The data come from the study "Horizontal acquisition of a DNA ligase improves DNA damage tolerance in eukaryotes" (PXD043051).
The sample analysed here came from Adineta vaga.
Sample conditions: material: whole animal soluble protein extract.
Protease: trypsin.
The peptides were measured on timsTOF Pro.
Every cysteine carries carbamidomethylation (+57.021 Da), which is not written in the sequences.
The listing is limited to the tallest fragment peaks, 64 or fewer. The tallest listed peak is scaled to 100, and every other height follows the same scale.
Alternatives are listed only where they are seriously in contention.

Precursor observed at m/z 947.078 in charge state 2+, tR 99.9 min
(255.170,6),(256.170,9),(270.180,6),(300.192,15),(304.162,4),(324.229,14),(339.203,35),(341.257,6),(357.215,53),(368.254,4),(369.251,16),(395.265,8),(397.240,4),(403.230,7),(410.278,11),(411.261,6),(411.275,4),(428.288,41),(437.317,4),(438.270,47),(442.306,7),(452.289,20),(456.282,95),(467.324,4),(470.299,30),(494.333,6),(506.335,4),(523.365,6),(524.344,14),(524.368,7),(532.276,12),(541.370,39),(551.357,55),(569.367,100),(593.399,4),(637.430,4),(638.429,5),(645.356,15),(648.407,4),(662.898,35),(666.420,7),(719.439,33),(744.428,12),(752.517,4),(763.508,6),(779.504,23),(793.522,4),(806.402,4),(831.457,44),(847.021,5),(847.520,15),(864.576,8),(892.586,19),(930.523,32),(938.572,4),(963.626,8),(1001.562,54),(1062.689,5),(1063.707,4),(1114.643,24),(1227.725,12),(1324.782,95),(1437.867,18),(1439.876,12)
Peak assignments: none made
Top hit: none found
Observed mass: 1892.141 Da